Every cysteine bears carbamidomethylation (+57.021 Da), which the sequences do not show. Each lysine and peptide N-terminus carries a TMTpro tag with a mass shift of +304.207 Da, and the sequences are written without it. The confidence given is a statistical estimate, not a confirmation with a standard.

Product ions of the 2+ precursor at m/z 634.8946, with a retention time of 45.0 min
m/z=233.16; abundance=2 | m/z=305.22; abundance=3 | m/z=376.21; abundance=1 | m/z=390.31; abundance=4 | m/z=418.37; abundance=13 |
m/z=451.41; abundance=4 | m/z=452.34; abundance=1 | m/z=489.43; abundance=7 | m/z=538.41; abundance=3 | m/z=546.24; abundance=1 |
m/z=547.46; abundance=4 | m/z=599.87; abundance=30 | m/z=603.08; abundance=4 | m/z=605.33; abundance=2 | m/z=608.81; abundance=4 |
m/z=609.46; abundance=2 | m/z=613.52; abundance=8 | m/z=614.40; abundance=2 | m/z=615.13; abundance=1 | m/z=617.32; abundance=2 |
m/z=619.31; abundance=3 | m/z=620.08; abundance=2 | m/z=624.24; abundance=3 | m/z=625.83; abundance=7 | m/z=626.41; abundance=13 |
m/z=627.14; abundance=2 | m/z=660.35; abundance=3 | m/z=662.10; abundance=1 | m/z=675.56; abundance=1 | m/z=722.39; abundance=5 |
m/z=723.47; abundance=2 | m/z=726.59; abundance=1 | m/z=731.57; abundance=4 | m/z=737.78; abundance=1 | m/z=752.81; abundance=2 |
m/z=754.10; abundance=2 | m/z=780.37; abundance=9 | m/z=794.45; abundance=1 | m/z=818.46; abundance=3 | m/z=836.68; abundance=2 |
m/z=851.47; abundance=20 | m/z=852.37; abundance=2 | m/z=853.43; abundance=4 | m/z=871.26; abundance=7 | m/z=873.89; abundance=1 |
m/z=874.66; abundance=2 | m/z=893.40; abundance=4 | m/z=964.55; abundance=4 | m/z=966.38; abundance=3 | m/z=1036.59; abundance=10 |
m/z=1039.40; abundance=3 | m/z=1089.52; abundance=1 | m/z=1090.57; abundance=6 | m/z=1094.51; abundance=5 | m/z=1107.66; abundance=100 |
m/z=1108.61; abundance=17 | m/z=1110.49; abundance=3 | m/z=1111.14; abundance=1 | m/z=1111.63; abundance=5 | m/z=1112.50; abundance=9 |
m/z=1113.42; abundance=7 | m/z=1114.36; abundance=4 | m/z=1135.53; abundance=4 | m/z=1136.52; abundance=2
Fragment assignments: 451.41 = y1 +K | 538.41 = y2 +S | 609.46 = y3 +A | 780.37 = y5 +GN | 851.47 = y6 +A | 418.37 = b1 +L | 489.43 = b2 +A | 660.35 = b4 +GN | 731.57 = b5 +A | 818.46 = b6 +S | 390.31 = a1 | 452.34 = y1 isotope | 852.37 = y6 isotope
Rank 1: LAGNASK, confident
Modified residues: only the fixed ones
Calculated monoisotopic mass: 1267.7745 Da
Error: +0.1 ppm
Intensity explained: 19%
Bond coverage: 5 of 6
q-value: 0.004
Measured neutral mass: 1267.775 Da
Cleavage: one end was not made by the enzyme

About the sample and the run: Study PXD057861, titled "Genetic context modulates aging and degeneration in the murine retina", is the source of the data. Sample: Mus musculus. Sample details: material: retina; mixed conditions: nine mouse strains at 4, 12 and 18 months, both sexes, plus pooled carrier channel. Digestion of the proteins employed trypsin. Mass spectrometer: Orbitrap Eclipse. Fragmentation method: CID. The fragment scans are low resolution (about ±0.5 m/z).